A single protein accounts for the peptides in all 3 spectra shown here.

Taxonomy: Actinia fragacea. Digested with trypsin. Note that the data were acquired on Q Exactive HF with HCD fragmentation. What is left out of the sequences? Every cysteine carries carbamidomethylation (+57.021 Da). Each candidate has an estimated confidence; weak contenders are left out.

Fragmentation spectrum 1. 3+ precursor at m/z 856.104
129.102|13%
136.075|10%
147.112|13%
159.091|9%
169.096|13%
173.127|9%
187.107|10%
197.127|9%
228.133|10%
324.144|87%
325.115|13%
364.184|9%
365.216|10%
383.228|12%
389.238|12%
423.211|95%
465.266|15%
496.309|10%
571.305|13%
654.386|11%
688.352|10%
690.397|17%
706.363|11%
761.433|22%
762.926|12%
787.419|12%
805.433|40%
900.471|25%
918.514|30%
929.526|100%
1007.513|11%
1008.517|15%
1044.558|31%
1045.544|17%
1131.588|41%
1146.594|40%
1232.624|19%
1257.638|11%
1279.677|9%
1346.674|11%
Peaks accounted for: y1 (147.11); y3 (389.24); y6 (690.40); y7 (761.43); y9 (929.53); y9^2 (465.27); y10 (1044.56); y11 (1131.59); y12 (1232.62); y13 (1346.67); b2 (324.14); b3 (423.21); b6 (706.36); b7 (805.43); b8 (918.51); y1-H2O (129.10); b6-H2O (688.35); b7-H2O (787.42); int. PA (169.10); int. VS (187.11); int. VP (197.13); int. VPVS (383.23); int. PVSVI (496.31); imm(W) (159.09)
Potential peptides: {"WHVPVSVITSNNTSDPAASTLLEK": "secure"}

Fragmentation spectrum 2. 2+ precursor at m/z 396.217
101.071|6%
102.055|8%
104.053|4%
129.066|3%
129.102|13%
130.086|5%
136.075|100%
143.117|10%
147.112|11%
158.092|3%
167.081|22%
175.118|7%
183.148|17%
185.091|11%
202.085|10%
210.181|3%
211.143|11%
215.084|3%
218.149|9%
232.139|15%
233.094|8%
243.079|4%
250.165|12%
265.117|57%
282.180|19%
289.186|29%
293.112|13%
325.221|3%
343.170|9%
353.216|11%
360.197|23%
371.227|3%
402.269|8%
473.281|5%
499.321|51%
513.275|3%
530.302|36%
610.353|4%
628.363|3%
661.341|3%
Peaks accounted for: y1 (147.11); y2 (218.15); y3 (289.19); y4 (402.27); y5 (499.32); y5^2 (250.17); y6 (628.36); b2 (293.11); y1-H2O (129.10); y1-NH3 (130.09); y6-H2O (610.35); a2 (265.12); int. PI-CO (183.15); int. PI (211.14); int. PIA (282.18); int. PIAA (353.22); imm(E) (102.06); imm(Y) (136.08)
Potential peptides: {"YEPIAAK": "secure"}

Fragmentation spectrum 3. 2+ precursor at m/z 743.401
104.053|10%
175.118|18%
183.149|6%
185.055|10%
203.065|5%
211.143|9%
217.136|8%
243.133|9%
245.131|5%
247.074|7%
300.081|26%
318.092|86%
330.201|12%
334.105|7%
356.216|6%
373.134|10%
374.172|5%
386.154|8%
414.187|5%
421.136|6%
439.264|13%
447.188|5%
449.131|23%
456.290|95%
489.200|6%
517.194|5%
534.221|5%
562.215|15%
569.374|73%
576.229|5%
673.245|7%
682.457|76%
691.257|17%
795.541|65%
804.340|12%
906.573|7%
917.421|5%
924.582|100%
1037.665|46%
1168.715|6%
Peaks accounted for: y1 (175.12); y4 (456.29); y5 (569.37); y6 (682.46); y7 (795.54); y8 (924.58); y9 (1037.67); y10 (1168.72); b2 (203.07); b3 (318.09); b4 (449.13); b5 (562.22); b6 (691.26); b7 (804.34); b8 (917.42); y4-NH3 (439.26); y8-H2O (906.57); b2-H2O (185.06); b3-H2O (300.08); b6-H2O (673.25); a4 (421.14); a5 (534.22); int. LP-CO (183.15); int. LP (211.14); int. ML-CO (217.14); int. LE (243.13); int. ML (245.13); int. DM (247.07); int. SDM (334.11); int. LEL (356.22); int. MLE (374.17); int. SDML (447.19); int. DMLE (489.20); imm(M) (104.05)
Potential peptides: {"DSDMLELLLPAIR": "secure"}

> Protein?
Aminopeptidase (LOC116307796, A0A6P8J852, Actinia tenebrosa).

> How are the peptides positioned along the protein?
WHVPVSVITSNNTSDPAASTLLEK (537-560), DSDMLELLLPAIR (591-603), YEPIAAK (680-686).

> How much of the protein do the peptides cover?
Together they cover 44 out of 910 residues (5%).